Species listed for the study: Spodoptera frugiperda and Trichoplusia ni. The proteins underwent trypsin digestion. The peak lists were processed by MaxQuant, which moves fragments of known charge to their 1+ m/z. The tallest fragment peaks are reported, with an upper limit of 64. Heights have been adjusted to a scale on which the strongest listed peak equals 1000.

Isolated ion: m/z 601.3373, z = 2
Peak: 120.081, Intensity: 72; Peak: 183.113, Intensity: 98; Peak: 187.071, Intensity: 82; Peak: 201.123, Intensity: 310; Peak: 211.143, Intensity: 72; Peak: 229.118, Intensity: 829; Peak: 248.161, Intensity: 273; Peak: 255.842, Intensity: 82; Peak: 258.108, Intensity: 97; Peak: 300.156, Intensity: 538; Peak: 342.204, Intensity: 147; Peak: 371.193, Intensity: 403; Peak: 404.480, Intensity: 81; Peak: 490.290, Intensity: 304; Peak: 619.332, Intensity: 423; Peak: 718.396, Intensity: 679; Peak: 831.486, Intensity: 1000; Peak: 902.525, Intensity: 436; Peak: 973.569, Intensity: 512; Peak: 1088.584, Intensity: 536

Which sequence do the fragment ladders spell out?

Given a precursor m/z of 601.3373 and a charge of 2+, the neutral mass equals 1200.660 Da.

Reading the y ions from the C-terminus, with water plus a proton (19.018) as the start:
y2 248.161: +229.143 = maybe K + T; order not shown
y4 490.290: +242.129 = maybe E + L/I, or K + N; order not shown
y5 619.332: +129.042 = E
y6 718.396: +99.064 = V
y7 831.486: +113.090 = L/I
y8 902.525: +71.039 = A
y9 973.569: +71.044 = A
y10 1088.584: +115.015 = D
MH+ exceeds the last y ion by 113.08, corresponding to L/I

Stepping through the b ions from the N-terminus, beginning from a proton (1.007):
b2 229.118: +228.111 = maybe D + L/I, or E + V, or M + P; order not shown
b3 300.156: +71.038 = A
b4 371.193: +71.037 = A

So far the sequence reads LDAALVE[gap 242.129][gap 229.143], with masses in place of the unread parts. L stands for leucine or isoleucine, which have the same mass.

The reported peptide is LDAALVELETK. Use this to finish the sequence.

- LE: calculated 242.127, observed 242.129
- TK: calculated 229.143, observed 229.143
Calculated mass 1200.660 Da; observed 1200.660 Da.

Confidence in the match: secure, 99%
Annotated peaks:
internal DA	187.07
a2	201.12
b2	229.12
y2	248.16
internal DAA	258.11
b3	300.16
internal LVE	342.20
b4	371.19
y4	490.29
y5	619.33
y6	718.40
y7	831.49
y8	902.53
y9	973.57
y10	1088.58